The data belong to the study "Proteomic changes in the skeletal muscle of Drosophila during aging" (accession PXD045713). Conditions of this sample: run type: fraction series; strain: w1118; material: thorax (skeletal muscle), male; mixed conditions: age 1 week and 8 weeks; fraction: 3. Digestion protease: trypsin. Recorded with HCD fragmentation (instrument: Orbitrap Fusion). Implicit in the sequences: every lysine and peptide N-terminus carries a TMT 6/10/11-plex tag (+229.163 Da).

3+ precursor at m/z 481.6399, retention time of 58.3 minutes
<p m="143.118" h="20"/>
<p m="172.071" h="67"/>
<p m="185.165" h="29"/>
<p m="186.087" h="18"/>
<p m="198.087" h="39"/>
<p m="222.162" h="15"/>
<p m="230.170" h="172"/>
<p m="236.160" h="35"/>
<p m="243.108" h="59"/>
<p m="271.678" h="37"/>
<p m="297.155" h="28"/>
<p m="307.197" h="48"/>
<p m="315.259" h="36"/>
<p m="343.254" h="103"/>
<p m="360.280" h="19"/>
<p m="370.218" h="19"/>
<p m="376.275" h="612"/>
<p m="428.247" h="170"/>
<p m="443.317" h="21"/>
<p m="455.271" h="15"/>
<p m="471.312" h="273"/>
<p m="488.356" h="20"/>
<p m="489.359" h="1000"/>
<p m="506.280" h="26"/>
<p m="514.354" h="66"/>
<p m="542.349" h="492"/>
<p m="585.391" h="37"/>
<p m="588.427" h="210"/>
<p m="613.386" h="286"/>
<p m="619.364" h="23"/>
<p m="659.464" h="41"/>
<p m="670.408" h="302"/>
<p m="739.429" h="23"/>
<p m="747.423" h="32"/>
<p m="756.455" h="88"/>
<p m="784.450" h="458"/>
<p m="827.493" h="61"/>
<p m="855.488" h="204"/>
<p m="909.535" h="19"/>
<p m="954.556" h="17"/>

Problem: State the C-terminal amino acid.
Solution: That is lysine (K).

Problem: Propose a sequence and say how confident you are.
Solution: LQAAGNAVIK [99%]

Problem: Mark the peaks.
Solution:
int(GN) 172.071
int(NA) 186.087
cleaved tag 230.170
int(AGN) 243.108
a1 315.259
b1 343.254
y1 376.275
a2 443.317
b2 471.312
y2 489.359
a3 514.354
b3 542.349
a4 585.391
y3 588.427
b4 613.386
y4 659.464
b5 670.408
a6 756.455
b6 784.450
a7 827.493
b7 855.488
b8 954.556